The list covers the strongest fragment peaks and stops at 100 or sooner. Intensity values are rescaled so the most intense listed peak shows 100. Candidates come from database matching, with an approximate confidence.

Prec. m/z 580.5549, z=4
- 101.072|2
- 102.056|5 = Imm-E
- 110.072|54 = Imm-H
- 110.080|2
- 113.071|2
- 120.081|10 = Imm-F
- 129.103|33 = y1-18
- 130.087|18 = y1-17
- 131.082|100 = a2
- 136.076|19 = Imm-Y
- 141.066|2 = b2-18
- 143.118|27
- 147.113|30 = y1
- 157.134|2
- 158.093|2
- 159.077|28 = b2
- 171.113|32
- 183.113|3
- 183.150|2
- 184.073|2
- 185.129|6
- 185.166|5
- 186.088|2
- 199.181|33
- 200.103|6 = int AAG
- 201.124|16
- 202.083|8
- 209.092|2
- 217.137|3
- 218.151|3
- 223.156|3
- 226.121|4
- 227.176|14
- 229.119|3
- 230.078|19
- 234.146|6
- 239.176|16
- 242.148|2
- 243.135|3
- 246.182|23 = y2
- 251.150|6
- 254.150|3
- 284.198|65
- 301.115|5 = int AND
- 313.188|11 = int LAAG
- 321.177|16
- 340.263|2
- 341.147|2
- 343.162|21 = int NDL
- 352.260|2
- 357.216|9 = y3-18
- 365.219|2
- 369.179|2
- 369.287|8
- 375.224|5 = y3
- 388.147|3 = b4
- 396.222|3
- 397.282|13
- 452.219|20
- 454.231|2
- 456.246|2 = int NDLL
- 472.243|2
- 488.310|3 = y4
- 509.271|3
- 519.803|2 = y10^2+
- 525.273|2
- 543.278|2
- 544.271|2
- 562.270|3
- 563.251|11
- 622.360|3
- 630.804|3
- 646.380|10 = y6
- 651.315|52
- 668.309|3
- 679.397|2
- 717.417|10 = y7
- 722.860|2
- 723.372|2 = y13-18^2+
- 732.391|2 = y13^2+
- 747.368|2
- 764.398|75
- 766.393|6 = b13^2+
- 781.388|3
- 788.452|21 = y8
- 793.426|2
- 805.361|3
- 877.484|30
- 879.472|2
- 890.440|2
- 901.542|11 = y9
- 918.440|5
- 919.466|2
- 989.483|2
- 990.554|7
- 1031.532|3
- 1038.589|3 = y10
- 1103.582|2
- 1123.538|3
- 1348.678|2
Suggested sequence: SANDLLNKDFYHLAAGTIEVK (99%)
Molecular formula: C104H163N27O33
Calculated mass: 2318.1907 Da
Backbone bonds with an ion: 12 of 20
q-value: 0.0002
Protein's organism: Neurospora crassa
Order taken from the database: S1-A2, N3-D4, L5-K8, D9-Y11, G16-T17

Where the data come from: Source species: Neurospora crassa. Proteolysis: trypsin. Note that the instrument was Q Exactive.